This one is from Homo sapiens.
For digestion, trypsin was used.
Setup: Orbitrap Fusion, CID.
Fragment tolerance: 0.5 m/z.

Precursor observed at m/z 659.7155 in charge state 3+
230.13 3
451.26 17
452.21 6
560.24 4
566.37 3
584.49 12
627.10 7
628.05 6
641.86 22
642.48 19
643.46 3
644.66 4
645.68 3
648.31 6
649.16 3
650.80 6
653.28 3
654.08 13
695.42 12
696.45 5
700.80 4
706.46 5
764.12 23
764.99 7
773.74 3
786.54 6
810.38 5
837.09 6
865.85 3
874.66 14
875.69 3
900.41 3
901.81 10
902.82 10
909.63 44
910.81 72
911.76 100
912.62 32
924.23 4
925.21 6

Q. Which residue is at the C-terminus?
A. Lysine, symbol K.

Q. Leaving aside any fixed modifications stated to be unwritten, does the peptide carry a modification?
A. Yes, a TMTpro tag on the N-terminus, a TMTpro tag on K4 and a TMTpro tag on K9.

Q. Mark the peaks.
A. b8^2 at 764.12, b6^2 at 641.86, y1 at 451.26, p-18^3 at 654.08, y3 at 695.42, b5^2 at 584.49, y8^2 at 786.54, y1 iso1 at 452.21, y3 iso1 at 696.45, b7^2 at 706.46, y4 at 810.38, y2 at 566.37

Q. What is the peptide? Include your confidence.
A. (tmtpro)-TSLK(tmtpro)EDEDK(tmtpro) - very strong

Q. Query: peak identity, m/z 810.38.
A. That's y4 at m/z 810.38, in other words the last 4 residues (DEDK), charge 1+.

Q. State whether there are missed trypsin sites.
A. 1, after K4.